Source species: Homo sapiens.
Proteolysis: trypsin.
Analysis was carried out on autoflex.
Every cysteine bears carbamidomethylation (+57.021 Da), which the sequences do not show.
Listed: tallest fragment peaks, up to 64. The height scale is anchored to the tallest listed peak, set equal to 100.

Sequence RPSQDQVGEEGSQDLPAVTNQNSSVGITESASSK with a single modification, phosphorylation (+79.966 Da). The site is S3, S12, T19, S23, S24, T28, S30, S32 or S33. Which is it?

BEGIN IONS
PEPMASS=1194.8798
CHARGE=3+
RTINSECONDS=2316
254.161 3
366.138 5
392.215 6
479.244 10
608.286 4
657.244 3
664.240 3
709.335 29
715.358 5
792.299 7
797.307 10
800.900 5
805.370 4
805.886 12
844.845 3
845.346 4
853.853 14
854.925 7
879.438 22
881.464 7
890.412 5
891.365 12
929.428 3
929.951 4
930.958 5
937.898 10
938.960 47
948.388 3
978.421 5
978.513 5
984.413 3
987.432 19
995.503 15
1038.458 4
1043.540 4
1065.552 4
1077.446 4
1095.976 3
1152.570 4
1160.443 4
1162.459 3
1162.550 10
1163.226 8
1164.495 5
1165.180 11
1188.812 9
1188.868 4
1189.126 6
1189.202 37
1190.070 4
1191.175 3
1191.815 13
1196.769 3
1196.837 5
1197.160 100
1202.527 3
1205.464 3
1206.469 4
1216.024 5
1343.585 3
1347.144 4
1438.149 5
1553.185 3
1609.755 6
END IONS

Assigned site S3: RPS[Phospho]QDQVGEEGSQDLPAVTNQNSSVGITESASSK. For b6 at 792.299, b7 at 891.365 and b10 at 1206.469, S3 gives a match and placement on S12 gives none. S3 accounts for y19++ at 938.960, b18++ at 987.432 and y20++ at 995.503, which T19 cannot do. On the basis of y19++ at 938.960, b18++ at 987.432 and y20++ at 995.503, the site that fits is S3, not S23.

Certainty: near certain, 99%
Assignments:
* 254.161 = b2
* 392.215 = y4
* 479.244 = y5
* 608.286 = y6
* 664.240 = b5
* 709.335 = y7
* 792.299 = b6
* 797.307 = b14++
* 844.845 = b15-H2O++
* 845.346 = b15-NH3++
* 853.853 = b15++
* 854.925 = y17++
* 879.438 = y9
* 891.365 = b7
* 929.951 = y19-H2O++
* 937.898 = b17++
* 938.960 = y19++
* 948.388 = b8
* 978.421 = b18-H2O++
* 978.513 = y10
* 987.432 = b18++
* 995.503 = y20++
* 1065.552 = y11
* 1077.446 = b9
* 1152.570 = y12
* 1188.868 = precursor-H2O+++
* 1189.202 = precursor-NH3+++
* 1206.469 = b10
* 1216.024 = b22++
* 1343.585 = b25-H2O++
* 1609.755 = y16